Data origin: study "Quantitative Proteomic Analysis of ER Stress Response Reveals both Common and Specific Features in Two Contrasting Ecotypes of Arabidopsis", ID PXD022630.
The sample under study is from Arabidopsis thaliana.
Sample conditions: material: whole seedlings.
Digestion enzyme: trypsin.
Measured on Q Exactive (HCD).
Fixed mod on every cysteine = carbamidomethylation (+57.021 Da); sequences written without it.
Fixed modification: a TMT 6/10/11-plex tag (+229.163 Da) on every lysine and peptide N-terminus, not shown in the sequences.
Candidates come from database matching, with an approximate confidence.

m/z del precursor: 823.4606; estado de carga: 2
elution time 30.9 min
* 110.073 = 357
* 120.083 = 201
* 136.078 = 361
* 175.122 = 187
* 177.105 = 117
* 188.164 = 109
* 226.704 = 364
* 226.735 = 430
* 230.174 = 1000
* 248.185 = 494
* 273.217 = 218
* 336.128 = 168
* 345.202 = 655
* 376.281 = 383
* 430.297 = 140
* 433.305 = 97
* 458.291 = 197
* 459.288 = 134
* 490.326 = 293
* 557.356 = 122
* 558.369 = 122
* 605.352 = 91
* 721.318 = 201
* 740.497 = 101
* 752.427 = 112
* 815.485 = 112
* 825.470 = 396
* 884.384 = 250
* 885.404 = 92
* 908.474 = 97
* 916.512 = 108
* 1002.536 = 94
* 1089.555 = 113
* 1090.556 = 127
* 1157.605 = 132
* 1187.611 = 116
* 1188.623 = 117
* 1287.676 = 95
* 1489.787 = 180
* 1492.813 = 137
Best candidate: DIVSSYFDGGK
Certainty: very high
Not ruled out: n/a
Modified residues: only the fixed ones
Theoretical neutral mass: 1644.8765 Da
Matched intensity: 47%
Backbone bonds with an ion: 9 of 10
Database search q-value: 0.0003
Observed mass: 1644.907 Da
Stretches of unproven order: S5-Y6
Assignments: imm(F) = 120.083; imm(Y) = 136.078; whole tag = 230.174; b1 = 345.202; y1 = 376.281; a2 = 430.297; y2 = 433.305; b2 = 458.291; y3 = 490.326; b3 = 557.356; y4 = 605.352; y5 = 752.427; y7 = 1002.536; y8 = 1089.555; y8 M+1 = 1090.556; y9 = 1188.623